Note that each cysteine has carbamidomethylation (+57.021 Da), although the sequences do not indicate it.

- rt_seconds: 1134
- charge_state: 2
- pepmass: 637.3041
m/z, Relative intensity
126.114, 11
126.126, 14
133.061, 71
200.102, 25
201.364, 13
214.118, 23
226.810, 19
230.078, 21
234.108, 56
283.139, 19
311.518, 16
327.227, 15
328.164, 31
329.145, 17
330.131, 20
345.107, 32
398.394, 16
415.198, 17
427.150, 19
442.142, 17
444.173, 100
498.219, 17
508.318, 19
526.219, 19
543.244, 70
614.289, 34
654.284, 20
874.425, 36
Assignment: VNDDVVAQQATN, probability 99%
Formula: C51H84N16O22; Intensity explained: 71%; Cleavages seen: 6 of 11; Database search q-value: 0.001; Observed mass: 1272.594 Da; Residues whose order the peaks leave open: V1-N2, V6-A10
Explained peaks: y1 133.061, int AQ 200.102, b2 214.118, int ND 230.078, y2 234.108, int AQQ 328.164, b3 329.145, int DDV 330.131, int NDD 345.107, y4-H2O 415.198, b4-NH3 427.150, b4 444.173, b5-NH3 526.219, b5 543.244, y6-H2O 614.289

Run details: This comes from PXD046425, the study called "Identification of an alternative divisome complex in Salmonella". organism=Salmonella enterica subsp. enterica serovar Typhimurium str. SL1344. Conditions of this sample: strain: SL1344; material: membrane protein pull-down; genotype: deletion of PBP3SAL; medium: LB pH 4.6; time: mid-exponential phase; extract: NP-40 solubilised membrane proteins. The peptides result from digestion with trypsin. Instrument = Orbitrap Exploris 240.